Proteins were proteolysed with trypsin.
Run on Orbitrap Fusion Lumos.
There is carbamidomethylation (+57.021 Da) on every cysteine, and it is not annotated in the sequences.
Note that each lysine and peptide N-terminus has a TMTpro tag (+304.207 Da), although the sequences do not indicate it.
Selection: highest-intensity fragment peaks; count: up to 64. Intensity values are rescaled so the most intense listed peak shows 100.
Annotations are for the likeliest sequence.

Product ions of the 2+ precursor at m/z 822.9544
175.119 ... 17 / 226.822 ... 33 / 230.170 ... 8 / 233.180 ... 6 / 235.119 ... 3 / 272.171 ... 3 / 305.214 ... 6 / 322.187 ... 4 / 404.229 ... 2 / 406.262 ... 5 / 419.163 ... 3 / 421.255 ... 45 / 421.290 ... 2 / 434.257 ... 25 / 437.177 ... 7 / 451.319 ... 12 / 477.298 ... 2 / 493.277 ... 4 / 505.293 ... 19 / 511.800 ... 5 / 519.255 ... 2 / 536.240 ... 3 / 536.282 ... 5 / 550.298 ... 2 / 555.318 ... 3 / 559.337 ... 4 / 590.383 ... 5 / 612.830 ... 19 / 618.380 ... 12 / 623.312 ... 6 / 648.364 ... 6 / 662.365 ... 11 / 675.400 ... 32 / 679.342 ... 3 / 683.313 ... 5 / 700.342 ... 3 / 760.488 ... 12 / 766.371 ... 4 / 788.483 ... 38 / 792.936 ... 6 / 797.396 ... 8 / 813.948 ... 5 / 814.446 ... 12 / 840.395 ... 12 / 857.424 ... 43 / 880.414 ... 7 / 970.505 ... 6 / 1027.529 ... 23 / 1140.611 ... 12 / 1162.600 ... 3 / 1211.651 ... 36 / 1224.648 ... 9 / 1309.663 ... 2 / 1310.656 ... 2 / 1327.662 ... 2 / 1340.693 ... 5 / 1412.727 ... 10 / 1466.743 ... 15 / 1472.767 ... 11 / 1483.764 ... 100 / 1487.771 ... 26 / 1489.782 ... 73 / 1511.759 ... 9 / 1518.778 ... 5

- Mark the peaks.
  175.119 = y1 | 322.187 = y2 | 421.255 = y3 | 536.282 = y4 | 623.312 = y5 | 857.424 = y7 | 970.505 = y8 | 1027.529 = y9 | 1140.611 = y10 | 1211.651 = y11 | 434.257 = b1 | 505.293 = b2 | 618.380 = b3 | 675.400 = b4 | 788.483 = b5 | 511.800 = b7++ | 555.318 = b8++ | 1224.648 = b9 | 612.830 = b9++ | 662.365 = b10++ | 404.229 = y3-NH3 | 519.255 = y4-NH3 | 840.395 = y7-NH3 | 406.262 = a1 | 477.298 = a2 | 590.383 = a3 | 760.488 = a5 | 813.948 = precursor-H2O++ | 814.446 = precursor-NH3++ | 235.119 = internal PH | 437.177 = internal PHSD | 683.313 = internal PHSDVF | 305.214 = whole tag

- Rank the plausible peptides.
  EALGLPHSDVFR (firm, 99%)

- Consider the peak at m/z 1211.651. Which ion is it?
  m/z 1211.651 is y11: the last 11 residues (ALGLPHSDVFR), charge 1+.

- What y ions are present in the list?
  y1, y2, y3, y4, y5, y7, y8, y9, y10 and y11.